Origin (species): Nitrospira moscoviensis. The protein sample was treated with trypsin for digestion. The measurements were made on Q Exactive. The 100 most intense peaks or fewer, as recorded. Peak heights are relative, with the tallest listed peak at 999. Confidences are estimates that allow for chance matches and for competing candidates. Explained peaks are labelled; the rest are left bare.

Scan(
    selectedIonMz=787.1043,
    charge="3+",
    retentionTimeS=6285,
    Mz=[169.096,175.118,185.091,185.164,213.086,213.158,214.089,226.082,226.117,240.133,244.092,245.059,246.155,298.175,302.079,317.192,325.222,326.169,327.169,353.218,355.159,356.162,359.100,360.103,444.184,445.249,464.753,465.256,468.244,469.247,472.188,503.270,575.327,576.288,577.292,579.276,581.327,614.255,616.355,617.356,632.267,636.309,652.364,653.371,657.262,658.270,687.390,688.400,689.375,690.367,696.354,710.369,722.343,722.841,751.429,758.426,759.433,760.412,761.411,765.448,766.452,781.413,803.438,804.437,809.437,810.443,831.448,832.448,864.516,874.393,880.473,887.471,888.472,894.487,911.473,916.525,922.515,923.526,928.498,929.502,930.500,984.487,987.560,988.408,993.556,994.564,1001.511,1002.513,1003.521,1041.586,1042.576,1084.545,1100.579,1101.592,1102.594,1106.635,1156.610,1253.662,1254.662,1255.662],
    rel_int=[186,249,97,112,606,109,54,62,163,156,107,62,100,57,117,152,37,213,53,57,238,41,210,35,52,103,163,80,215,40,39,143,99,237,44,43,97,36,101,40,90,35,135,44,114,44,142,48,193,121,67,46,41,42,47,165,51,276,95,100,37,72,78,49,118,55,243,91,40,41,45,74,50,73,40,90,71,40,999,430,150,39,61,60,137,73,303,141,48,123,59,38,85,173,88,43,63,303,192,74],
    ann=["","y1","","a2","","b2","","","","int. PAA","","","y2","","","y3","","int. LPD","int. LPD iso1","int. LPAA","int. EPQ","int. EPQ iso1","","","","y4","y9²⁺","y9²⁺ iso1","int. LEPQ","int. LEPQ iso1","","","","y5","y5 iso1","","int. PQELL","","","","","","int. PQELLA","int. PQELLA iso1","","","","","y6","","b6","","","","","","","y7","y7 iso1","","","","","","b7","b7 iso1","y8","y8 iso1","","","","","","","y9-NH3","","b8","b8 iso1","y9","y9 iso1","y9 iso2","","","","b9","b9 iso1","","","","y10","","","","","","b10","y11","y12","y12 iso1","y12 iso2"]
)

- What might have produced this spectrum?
  VLEPQELLALPDLPAALMQAAR, probability 0.99